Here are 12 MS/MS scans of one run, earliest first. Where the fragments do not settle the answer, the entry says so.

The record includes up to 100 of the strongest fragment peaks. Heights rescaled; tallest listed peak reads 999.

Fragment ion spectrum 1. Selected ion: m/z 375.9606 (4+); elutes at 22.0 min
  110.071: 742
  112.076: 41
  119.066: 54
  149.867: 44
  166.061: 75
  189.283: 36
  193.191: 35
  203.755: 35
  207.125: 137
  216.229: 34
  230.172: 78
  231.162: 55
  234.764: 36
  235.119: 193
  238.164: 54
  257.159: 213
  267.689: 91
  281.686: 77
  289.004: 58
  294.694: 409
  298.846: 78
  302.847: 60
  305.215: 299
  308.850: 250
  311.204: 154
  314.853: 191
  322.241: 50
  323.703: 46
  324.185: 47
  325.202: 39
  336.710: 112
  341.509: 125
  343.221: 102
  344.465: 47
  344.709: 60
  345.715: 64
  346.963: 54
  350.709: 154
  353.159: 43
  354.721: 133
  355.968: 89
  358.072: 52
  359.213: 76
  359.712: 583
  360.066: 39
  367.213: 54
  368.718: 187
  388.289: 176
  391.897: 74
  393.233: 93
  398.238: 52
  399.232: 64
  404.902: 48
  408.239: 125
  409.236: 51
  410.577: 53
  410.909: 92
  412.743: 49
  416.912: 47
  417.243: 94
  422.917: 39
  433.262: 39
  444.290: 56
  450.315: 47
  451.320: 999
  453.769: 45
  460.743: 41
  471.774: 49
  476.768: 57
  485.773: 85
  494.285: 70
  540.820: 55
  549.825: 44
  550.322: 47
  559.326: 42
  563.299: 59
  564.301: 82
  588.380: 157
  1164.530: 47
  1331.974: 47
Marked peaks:
mz,ion
110.07,H immonium
231.16,b1++
281.69,b2++
294.69,y2++
305.22,tag ion
325.20,b3++
343.22,y3++
359.71,b4-H3PO4++
408.24,b5-H3PO4++
451.32,y1+
471.77,y6-H3PO4++
476.77,b6-H3PO4++
588.38,y2+
Proposed peptides:
- (+304.21)-RTSS(+79.97)PHK(+304.21): 0.90
- (+304.21)-RTS(+79.97)SPHK(+304.21): 0.10
The fragments leave the site open.
Monoisotopic mass: 1499.8107 Da; Error: +1.7 ppm; Intensity explained: 42%; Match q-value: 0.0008; From protein: Poly(A) polymerase alpha (PAPOLA, P51003)

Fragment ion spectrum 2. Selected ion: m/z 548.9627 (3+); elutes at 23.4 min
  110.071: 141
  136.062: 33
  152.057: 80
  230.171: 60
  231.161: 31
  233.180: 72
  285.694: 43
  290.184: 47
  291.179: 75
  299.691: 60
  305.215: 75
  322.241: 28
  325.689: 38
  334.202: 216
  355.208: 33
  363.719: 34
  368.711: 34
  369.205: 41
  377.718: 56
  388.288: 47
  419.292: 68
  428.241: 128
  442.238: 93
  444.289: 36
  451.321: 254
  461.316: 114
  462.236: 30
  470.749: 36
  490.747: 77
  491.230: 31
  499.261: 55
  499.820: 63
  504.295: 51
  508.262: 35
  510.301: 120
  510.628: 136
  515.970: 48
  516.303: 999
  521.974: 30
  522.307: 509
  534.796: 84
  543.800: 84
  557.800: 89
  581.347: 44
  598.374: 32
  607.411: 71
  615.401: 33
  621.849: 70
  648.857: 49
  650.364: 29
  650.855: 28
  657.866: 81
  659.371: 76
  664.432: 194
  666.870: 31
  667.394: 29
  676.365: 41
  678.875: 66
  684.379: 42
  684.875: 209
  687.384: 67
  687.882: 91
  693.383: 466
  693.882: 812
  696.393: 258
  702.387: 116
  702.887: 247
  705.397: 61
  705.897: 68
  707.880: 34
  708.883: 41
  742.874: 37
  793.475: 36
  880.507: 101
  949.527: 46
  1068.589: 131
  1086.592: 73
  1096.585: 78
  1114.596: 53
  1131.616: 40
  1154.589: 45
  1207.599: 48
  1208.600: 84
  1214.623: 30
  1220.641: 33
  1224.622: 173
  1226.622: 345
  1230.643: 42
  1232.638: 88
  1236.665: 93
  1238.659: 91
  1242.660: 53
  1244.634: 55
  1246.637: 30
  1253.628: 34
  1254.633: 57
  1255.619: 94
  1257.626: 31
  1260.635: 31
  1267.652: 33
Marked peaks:
mz,ion
110.07,H immonium
231.16,b1++
291.18,b2-NH3++
299.69,b2++
305.22,tag ion
334.20,b3-H3PO4++
377.72,b4-H3PO4++
442.24,b5-H3PO4++
451.32,y1+
461.32,b1+
470.75,b6-H3PO4++
491.23,b5++
499.26,b7-H3PO4++
516.30,p-H3PO4+++
543.80,y8-H3PO4++
581.35,b2-NH3+
598.37,b2+
607.41,y3+
664.43,y4+
667.39,b3-H3PO4+
793.48,y5+
880.51,y6+
949.53,y7-H3PO4+
1086.59,y8-H3PO4+
1096.59,b8-H3PO4+
Proposed peptides:
- (+304.21)-RHS(+79.97)SEGGVK(+304.21): 0.99
Monoisotopic mass: 1643.8642 Da; Error: +1.3 ppm; Intensity explained: 31%; From protein: Protein THEMIS2 (THEMIS2, Q5TEJ8)

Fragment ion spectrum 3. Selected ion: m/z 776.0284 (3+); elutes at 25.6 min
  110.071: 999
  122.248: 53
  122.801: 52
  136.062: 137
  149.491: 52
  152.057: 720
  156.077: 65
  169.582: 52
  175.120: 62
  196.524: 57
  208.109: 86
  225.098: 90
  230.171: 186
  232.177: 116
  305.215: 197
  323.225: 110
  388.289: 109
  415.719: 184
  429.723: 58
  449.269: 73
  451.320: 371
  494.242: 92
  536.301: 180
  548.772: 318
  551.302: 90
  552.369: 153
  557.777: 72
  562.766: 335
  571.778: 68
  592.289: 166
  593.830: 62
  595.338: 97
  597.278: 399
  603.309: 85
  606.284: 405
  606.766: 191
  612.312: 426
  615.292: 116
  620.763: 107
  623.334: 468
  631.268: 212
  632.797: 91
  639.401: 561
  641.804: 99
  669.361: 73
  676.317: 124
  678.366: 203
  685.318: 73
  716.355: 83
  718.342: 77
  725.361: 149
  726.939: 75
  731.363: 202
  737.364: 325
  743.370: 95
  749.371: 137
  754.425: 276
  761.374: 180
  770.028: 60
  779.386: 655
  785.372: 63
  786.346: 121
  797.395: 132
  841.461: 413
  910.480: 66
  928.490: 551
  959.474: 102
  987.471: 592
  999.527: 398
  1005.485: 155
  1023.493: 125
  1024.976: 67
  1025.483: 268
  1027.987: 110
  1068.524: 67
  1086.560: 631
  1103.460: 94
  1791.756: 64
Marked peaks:
mz,ion
110.07,H immonium
225.10,HS internal
305.22,tag ion
449.27,b2+
451.32,y1+
536.30,b3+
552.37,y2+
571.78,b9-H3PO4++
595.34,a4+
603.31,y9-H2O++
612.31,y9++
615.29,b10-H3PO4++
620.76,b9++
623.33,b4+
639.40,y3+
716.36,y11-H2O++
725.36,y11++
743.37,p-H3PO4+++
754.43,y4+
770.03,p-H2O+++
779.39,b6-H3PO4+
841.46,y5+
910.48,y6-H2O+
928.49,y6+
999.53,y7+
1005.49,b8-H3PO4+
1086.56,y8+
1103.46,b8+
Proposed peptides:
- (+304.21)-GSSSSS(+79.97)PEHSASSDSTK(+304.21): 0.75
- (+304.21)-GSSSS(+79.97)SPEHSASSDSTK(+304.21): 0.20
The fragments leave the site open.
From protein: Ubiquitin carboxyl-terminal hydrolase 36 (USP36, Q9P275)

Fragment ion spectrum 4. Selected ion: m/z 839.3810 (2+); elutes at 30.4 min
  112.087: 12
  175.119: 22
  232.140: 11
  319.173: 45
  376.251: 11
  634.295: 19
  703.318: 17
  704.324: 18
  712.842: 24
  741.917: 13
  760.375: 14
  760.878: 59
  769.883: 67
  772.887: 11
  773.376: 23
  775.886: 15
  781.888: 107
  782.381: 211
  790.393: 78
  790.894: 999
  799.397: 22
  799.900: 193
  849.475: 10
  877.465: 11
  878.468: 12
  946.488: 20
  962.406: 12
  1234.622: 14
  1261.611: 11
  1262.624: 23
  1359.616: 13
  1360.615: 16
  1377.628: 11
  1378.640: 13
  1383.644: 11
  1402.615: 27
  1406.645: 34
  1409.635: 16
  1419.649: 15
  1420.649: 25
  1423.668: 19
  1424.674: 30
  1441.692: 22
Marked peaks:
mz,ion
112.09,R-NH3 immonium
175.12,y1+
232.14,y2+
319.17,y3+
376.25,b1+
634.30,y5+
703.32,y6-H3PO4+
790.39,p-H3PO4++
849.48,a5+
877.47,b5+
878.47,b5+ M+1
946.49,b6-H3PO4+
1261.61,b8-H3PO4+
Proposed peptides:
- (+304.21)-ASREES(+79.97)WESGR: 0.90
Monoisotopic mass: 1676.7480 Da; Error: -0.3 ppm; Intensity explained: 12%; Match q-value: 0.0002; From protein: Putative RNA-binding protein Luc7-like 1 (LUC7L, Q9NQ29)

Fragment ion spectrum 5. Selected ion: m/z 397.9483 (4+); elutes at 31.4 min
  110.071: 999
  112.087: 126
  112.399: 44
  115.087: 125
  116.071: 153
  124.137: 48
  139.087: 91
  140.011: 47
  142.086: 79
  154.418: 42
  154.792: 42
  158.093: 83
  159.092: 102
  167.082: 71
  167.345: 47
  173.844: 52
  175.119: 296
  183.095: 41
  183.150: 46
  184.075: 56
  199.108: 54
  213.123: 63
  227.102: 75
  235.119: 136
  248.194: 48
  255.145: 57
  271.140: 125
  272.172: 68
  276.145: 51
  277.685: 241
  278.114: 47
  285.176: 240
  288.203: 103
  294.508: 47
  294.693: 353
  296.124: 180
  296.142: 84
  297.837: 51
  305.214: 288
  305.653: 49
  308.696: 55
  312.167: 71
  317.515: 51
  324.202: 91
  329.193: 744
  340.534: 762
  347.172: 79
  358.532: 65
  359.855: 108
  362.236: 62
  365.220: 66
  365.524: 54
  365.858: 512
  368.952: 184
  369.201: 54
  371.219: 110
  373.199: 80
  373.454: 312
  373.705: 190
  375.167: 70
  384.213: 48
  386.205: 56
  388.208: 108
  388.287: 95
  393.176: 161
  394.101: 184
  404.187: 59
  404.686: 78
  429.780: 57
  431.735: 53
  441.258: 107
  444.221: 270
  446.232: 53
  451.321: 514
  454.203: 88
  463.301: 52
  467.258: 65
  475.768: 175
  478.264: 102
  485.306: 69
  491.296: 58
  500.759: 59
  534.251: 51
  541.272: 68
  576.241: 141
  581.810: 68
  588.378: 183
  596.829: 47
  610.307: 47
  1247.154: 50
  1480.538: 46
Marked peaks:
mz,ion
110.07,H immonium
112.09,R-NH3 immonium
158.09,y1-NH3+
159.09,W immonium
175.12,y1+
255.15,y2-NH3+
271.14,y5++
272.17,y2+
294.51,b4+++
305.21,tag ion
305.65,y6-H3PO4++
312.17,y3-NH3+
324.20,b2++
329.19,y3+
373.45,p-H3PO4++++
373.71,p-H3PO4++++ M+1
441.26,b4++
444.22,y4+
463.30,a1+
475.77,b5-H3PO4++
491.30,b1+
500.76,y9-H3PO4++
541.27,y5+
581.81,b7-H3PO4++
Proposed peptides:
- (+304.21)-WRPHS(+79.97)PDGPR: 0.99
Monoisotopic mass: 1587.7632 Da; Error: +0.6 ppm; Intensity explained: 38%; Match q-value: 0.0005; From protein: GRB10-interacting GYF protein 2 (GIGYF2, Q6Y7W6)

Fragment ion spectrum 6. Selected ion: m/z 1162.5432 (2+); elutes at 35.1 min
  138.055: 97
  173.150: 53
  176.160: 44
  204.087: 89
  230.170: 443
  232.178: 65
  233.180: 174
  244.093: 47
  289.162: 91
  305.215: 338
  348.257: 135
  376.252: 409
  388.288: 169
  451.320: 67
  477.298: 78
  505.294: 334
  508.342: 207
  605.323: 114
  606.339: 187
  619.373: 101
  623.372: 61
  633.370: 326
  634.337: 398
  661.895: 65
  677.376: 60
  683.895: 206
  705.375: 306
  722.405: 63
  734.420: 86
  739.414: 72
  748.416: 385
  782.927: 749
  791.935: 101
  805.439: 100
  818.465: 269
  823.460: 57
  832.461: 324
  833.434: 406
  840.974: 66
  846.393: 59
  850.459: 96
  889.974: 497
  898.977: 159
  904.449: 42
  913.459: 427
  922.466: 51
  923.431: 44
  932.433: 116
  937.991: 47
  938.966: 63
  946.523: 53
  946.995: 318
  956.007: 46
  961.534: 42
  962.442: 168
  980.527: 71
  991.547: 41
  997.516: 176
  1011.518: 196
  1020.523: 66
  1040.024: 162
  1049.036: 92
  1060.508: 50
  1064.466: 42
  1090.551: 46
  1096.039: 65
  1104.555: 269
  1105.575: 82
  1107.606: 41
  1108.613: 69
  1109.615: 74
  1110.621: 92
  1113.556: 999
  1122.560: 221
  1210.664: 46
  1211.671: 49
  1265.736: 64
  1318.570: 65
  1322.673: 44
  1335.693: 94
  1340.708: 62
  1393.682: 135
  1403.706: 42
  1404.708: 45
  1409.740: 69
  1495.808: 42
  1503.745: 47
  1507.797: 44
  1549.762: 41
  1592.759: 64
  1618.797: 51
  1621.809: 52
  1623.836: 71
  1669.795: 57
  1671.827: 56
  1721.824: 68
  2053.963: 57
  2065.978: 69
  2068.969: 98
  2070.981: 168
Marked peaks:
mz,ion
244.09,NE internal
305.22,tag ion
348.26,a1+
376.25,b1+
477.30,a2+
505.29,b2+
606.34,a3+
634.34,b3+
677.38,a4+
683.90,b7++
705.38,b4+
739.41,b8-H2O++
748.42,b8++
782.93,b9-H3PO4++
805.44,a5+
832.46,b10-H3PO4++
833.43,b5+
889.97,b11-H3PO4++
938.97,b11++
947.00,b12-H3PO4++
1011.52,b13-H3PO4++
1040.02,b14-H3PO4++
1060.51,b13++
1113.56,p-H3PO4++
1265.74,b6+
1393.68,y10-H3PO4+
1721.82,y13-H3PO4+
Proposed peptides:
- (+304.21)-AEEAQK(+304.21)TES(+79.97)VDNEGE: 0.99
Monoisotopic mass: 2323.0714 Da; Error: +0.2 ppm; Intensity explained: 50%; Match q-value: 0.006; From protein: High mobility group nucleosome-binding domain-containing protein 3 (HMGN3, Q15651)

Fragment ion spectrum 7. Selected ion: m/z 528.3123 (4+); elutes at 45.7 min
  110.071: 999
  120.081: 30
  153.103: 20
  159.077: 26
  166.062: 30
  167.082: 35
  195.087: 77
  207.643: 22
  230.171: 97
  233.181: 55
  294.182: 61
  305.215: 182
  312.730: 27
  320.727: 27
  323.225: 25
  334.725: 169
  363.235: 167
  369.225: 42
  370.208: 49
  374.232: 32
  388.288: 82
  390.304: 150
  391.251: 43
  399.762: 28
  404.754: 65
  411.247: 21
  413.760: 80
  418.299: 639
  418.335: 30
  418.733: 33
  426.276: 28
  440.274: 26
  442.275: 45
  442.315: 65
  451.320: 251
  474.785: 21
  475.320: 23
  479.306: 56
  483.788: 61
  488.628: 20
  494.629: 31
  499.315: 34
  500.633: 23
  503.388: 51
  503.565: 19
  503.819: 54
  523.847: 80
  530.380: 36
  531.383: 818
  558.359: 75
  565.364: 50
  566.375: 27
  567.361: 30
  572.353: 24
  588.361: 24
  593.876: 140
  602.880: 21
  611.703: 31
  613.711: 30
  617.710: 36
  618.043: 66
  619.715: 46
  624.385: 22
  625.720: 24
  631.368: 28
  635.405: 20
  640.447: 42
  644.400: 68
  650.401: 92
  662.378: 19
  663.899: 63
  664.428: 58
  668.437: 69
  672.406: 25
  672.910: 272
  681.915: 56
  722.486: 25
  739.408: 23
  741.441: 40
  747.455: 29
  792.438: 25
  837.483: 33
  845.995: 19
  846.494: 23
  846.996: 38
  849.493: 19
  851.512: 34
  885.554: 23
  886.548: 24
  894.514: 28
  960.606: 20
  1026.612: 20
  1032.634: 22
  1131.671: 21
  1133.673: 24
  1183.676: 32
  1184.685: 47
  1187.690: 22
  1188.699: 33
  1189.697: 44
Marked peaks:
mz,ion
110.07,H immonium
159.08,AS internal
195.09,HG internal
305.22,tag ion
334.73,b3++
363.24,b4++
390.30,a1+
404.75,b5-H3PO4++
418.30,b1+
440.27,b6-H3PO4++
442.32,y2++
451.32,y1+
483.79,b7-H3PO4++
503.39,a2+
503.82,p-H3PO4++++
523.85,y3++
531.38,b2+
558.36,y4-H2O++
567.36,y4++
593.88,y5-H2O++
602.88,y5++
640.45,a3+
644.40,y6-H3PO4++
668.44,b3+
672.91,y7-H3PO4++
741.44,y8-H3PO4++
Proposed peptides:
- (+304.21)-IIHGT(+79.97)ASYK(+304.21)K(+304.21): 0.65
- (+304.21)-IIHGTAS(+79.97)YK(+304.21)K(+304.21): 0.35
The fragments leave the site open.
From protein: Ensconsin (MAP7, Q14244)

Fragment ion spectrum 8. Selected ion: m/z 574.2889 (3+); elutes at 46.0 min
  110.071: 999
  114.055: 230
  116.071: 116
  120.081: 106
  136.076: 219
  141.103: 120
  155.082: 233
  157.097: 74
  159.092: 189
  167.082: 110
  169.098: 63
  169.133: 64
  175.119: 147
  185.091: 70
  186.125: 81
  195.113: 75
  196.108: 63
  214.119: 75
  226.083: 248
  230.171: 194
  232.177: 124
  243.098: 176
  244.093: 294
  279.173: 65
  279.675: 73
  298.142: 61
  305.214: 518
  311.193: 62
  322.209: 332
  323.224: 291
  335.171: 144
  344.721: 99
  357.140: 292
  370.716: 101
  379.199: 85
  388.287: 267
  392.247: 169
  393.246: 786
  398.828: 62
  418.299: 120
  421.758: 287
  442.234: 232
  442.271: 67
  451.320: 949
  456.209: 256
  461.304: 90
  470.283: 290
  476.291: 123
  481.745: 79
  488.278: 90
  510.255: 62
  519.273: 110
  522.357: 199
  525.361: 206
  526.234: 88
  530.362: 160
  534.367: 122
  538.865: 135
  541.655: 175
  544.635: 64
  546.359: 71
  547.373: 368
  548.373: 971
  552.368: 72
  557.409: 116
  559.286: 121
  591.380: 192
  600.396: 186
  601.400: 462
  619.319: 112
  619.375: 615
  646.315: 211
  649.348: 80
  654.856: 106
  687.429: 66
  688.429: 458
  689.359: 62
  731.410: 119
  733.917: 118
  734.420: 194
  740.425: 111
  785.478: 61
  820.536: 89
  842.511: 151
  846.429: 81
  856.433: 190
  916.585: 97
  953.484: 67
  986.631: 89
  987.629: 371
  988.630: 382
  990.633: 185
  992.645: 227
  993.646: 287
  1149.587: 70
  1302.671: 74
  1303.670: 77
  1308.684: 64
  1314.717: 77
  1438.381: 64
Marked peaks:
mz,ion
114.06,b1+
243.10,b2+
305.21,tag ion
344.72,y4-H3PO4++
357.14,b3+
393.25,y5-H3PO4++
421.76,y6-H3PO4++
442.23,y5++
451.32,y1+
456.21,b4+
470.28,y7-H3PO4++
519.27,y7++
522.36,y2+
591.38,y3-H3PO4+
688.43,y4-H3PO4+
689.36,y3+
785.48,y5-H3PO4+
842.51,y6-H3PO4+
Proposed peptides:
- (+42.01)-AENVVEPGPPS(+79.97)AK(+304.21): 0.99
Monoisotopic mass: 1719.8405 Da; Error: +2.5 ppm; Intensity explained: 28%; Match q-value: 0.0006; From protein: Histone acetyltransferase p300 (EP300, Q09472)

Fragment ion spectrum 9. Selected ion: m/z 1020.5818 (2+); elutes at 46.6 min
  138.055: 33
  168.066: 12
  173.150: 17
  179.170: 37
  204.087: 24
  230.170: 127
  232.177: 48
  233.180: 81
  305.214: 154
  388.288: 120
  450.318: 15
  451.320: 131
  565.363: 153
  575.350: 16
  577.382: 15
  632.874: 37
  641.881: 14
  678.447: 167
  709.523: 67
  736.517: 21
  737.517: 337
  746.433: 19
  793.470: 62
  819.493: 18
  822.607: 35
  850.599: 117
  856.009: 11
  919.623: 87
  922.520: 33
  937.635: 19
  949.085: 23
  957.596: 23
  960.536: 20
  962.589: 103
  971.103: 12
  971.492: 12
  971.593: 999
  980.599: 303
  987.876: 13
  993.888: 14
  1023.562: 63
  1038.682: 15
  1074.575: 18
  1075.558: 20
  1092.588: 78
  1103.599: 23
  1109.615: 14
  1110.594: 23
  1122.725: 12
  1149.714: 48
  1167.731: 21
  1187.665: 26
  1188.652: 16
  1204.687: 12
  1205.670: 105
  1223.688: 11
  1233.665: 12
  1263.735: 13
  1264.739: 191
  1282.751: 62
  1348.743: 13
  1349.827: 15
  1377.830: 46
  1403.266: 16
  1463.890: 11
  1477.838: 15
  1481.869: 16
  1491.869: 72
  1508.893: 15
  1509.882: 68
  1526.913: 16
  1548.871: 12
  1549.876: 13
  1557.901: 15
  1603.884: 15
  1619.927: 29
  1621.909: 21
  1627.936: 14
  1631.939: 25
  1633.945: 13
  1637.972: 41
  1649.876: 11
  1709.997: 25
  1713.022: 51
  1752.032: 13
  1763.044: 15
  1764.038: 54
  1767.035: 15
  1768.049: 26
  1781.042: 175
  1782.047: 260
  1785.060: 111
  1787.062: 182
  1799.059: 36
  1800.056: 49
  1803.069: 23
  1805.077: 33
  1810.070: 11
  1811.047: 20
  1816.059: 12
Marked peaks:
mz,ion
305.21,tag ion
451.32,y1+
565.36,y2+
632.87,b6-H3PO4++
678.45,y3+
709.52,a1+
737.52,b1+
746.43,b8-H3PO4++
793.47,y4+
822.61,a2+
850.60,b2+
919.62,b3-H3PO4+
922.52,y5+
971.59,p-H3PO4++
1023.56,y6+
1092.59,y7-H3PO4+
1149.71,b5-H3PO4+
1205.67,y8-H3PO4+
1264.74,b6-H3PO4+
1377.83,b7-H3PO4+
1491.87,b8-H3PO4+
Proposed peptides:
- (+304.21)-K(+304.21)IS(+79.97)TEDINK(+304.21): 0.90
- (+304.21)-K(+304.21)IST(+79.97)EDINK(+304.21): 0.05
The fragments leave the site open.
Monoisotopic mass: 2039.1486 Da; Error: +0.2 ppm; Intensity explained: 50%; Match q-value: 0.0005; From protein: Cyclin-dependent kinase 16 (CDK16, Q00536)

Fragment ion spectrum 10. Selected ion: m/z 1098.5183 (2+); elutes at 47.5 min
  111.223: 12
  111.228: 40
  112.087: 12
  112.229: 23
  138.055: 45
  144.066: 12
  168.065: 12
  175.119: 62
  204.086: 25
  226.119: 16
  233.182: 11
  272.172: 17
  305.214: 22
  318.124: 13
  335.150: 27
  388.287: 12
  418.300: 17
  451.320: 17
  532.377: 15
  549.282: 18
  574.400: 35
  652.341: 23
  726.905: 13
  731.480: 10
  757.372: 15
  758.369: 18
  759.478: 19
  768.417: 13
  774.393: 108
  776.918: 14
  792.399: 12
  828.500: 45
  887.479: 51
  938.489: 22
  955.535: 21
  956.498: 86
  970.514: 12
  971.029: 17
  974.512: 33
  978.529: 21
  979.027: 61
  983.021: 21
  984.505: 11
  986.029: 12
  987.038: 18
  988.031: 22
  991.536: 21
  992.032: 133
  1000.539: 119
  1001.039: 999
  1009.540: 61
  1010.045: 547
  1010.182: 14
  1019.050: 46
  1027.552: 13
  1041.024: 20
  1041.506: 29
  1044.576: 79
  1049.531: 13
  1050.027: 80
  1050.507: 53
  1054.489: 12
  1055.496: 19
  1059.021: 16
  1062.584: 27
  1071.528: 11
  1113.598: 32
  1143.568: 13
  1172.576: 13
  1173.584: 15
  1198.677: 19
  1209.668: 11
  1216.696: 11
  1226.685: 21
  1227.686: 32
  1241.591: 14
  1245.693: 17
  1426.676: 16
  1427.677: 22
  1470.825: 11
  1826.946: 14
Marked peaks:
mz,ion
112.09,R-NH3 immonium
175.12,y1+
305.21,tag ion
318.12,y2-NH3+
335.15,y2+
418.30,b1+
549.28,y4+
574.40,b2+
731.48,a4+
757.37,y6-NH3+
759.48,b4+
774.39,y6+
828.50,b5-H3PO4+
887.48,y7+
956.50,y8-H3PO4+
1044.58,b7-H3PO4+
1049.53,p-H3PO4++
1071.53,y9-H3PO4+
1172.58,y10-H3PO4+
1173.58,y10-H3PO4+ M+1
Proposed peptides:
- (+304.21)-LRGQS(+79.97)TDS(+79.97)LPQTIC(+57.02)R: 0.98
Monoisotopic mass: 2195.0132 Da; Error: +4.0 ppm; Intensity explained: 18%; From protein: FERM domain-containing protein 6 (FRMD6, Q96NE9)

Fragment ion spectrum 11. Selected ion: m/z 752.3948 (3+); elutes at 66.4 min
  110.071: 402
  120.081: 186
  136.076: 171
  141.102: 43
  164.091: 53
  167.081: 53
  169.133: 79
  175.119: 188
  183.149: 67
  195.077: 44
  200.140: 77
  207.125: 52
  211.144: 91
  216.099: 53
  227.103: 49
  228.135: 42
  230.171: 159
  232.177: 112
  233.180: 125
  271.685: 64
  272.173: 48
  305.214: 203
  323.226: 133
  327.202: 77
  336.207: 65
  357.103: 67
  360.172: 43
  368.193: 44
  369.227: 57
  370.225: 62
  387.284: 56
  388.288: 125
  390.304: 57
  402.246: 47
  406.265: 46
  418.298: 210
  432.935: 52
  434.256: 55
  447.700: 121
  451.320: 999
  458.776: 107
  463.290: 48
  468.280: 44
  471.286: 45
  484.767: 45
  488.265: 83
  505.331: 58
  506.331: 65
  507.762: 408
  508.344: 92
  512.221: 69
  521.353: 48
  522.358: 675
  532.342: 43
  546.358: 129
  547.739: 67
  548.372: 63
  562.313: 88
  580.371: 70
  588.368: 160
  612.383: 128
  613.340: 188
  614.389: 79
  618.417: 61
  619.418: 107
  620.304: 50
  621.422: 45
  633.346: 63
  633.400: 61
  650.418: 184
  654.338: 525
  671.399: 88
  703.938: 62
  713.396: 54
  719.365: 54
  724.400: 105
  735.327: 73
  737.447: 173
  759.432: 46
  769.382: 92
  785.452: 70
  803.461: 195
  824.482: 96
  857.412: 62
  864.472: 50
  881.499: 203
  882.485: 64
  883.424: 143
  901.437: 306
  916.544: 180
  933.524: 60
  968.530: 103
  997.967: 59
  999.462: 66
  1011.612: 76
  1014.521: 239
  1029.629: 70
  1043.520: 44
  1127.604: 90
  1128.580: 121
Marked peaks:
mz,ion
305.21,tag ion
369.23,y4++
406.27,b1+
451.32,y1+
484.77,y7++
505.33,y2-NH3+
522.36,y2+
588.37,b3-H3PO4+
633.40,y3-NH3+
650.42,y3+
737.45,y4+
769.38,b4-H2O+
803.46,b5-H3PO4+
824.48,y5+
864.47,y6-NH3+
881.50,y6+
883.42,b5-H2O+
901.44,b5+
916.54,b6-H3PO4+
968.53,y7+
1014.52,b6+
1029.63,b7-H3PO4+
1127.60,b7+
1128.58,y8+
Proposed peptides:
- (+304.21)-TS(+79.97)LTNLLC(+57.02)SGSSQAK(+304.21): 0.95
Monoisotopic mass: 2254.1525 Da; Error: +4.4 ppm; Intensity explained: 39%; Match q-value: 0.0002; From protein: Thioredoxin-dependent peroxide reductase, mitochondrial (PRDX3, P30048)

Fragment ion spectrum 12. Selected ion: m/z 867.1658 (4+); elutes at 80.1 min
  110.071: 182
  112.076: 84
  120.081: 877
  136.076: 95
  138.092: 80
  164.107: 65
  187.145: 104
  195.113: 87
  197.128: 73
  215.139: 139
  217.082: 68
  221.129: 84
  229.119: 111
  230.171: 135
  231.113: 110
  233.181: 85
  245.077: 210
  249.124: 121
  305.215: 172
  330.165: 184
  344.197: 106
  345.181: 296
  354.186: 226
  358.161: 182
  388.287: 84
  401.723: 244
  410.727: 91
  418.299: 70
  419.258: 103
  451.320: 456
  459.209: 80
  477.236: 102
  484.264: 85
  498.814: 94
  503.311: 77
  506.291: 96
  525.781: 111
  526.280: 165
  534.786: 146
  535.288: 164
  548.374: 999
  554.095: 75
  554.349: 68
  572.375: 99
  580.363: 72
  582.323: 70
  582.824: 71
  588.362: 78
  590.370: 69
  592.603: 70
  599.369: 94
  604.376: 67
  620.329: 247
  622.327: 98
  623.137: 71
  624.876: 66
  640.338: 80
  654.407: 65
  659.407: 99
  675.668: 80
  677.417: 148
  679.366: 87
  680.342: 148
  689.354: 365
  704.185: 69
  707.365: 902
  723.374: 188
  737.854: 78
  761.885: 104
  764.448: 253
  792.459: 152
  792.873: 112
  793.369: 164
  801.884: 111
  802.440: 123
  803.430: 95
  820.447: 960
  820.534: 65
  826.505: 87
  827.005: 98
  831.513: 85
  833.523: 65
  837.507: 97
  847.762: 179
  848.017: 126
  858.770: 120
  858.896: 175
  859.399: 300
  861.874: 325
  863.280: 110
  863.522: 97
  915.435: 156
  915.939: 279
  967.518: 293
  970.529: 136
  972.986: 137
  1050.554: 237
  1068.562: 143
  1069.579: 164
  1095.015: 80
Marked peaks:
mz,ion
110.07,H immonium
120.08,F immonium
187.15,TL-CO internal
197.13,TL-H2O internal
215.14,TL internal
217.08,SE internal
221.13,FT-CO internal
229.12,LD internal
231.11,FT-H2O internal
245.08,DE internal
249.12,FT internal
305.22,tag ion
330.17,TLD internal
358.16,LDE internal
419.26,b1+
451.32,y1+
459.21,TLDE internal
477.24,FTLD internal
506.29,b2+
548.37,y2+
620.33,b3+
622.33,y8-H3PO4++
659.41,y3-H2O+
677.42,y3+
679.37,a4+
689.35,b4-H2O+
707.37,b4+
764.45,y4+
792.46,a5+
802.44,b5-H2O+
803.43,b5-NH3+
820.45,b5+
858.90,y12-H3PO4++
859.40,y12-H3PO4++ M+1
915.44,y13-H3PO4++
915.94,y13-H3PO4++ M+1
967.52,b6+
970.53,y6-H3PO4+
1050.55,b7-H2O+
1068.56,b7+
Proposed peptides:
- (+304.21)-NSNSLFTLDELIDQDDC(+57.02)IS(+79.97)HSEPK(+304.21): 0.98
Monoisotopic mass: 3464.6304 Da; Error: +1.1 ppm; Intensity explained: 60%; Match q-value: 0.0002; From protein: Zinc finger protein 638 (ZNF638, Q14966)

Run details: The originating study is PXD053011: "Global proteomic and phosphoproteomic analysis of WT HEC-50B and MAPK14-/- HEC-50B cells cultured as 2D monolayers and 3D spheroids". Organism(s): Homo sapiens. The study asks how 3D spheroid culture, which mimics malignant peritoneal effusion, changes the proteome and phosphoproteome of high grade endometrial carcinoma cells, and whether the kinase MAPK14 (p38a) is needed for these changes. Wild type and MAPK14 knockout HEC-50B cells were grown as 2D monolayers or 3D spheroids for 12 days in biological triplicate, then TMTpro 16plex labelled and pooled. These runs are the phosphopeptide-enriched fractions of the pooled plex. Sample conditions: strain: HEC-50B; material: cells; time: 12 days culture; extract: phosphopeptides (Fe-NTA enrichment); mixed conditions: wild type and MAPK14 knockout, 2D monolayer and 3D spheroid; fraction: 3. Cleaved with trypsin. Data were collected with HCD fragmentation on Orbitrap Exploris 480.